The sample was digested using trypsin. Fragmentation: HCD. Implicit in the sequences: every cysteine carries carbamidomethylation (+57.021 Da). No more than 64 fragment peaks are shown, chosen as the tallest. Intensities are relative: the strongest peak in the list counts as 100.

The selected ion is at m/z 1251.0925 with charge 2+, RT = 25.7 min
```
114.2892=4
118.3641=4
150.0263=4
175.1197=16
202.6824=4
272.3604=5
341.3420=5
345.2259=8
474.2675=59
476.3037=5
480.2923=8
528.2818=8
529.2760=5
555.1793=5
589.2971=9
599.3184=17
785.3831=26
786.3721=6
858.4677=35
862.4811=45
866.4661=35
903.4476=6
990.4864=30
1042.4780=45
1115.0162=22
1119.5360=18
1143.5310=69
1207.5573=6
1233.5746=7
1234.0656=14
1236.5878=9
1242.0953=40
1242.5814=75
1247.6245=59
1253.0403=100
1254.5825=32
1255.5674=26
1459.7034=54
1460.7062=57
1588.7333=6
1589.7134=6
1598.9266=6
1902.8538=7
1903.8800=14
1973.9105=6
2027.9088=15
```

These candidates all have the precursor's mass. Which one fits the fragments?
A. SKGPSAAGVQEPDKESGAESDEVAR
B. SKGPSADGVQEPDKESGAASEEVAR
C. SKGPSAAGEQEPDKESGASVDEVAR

Candidate C, SKGPSAAGEQEPDKESGASVDEVAR. Tally of matched b and y ions: 12 for A, 9 for B and 21 for C.

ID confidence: high
Fragment assignments:
m/z 175.1197: y1
m/z 345.2259: y3
m/z 474.2675: y4
m/z 528.2818: b6
m/z 589.2971: y5
m/z 599.3184: b7
m/z 785.3831: b9
m/z 786.3721: y15-NH3++
m/z 903.4476: y9
m/z 990.4864: y10
m/z 1042.4780: b11
m/z 1115.0162: y22++
m/z 1119.5360: y11
m/z 1143.5310: y23++
m/z 1207.5573: y24++
m/z 1242.0953: prec-H2O++
m/z 1242.5814: prec-NH3++
m/z 1247.6245: y12
m/z 1254.5825: b13
m/z 1459.7034: y14
m/z 1460.7062: y14 isotope
m/z 1588.7333: y15
m/z 1902.8538: y18
m/z 1973.9105: y19
m/z 2027.9088: b21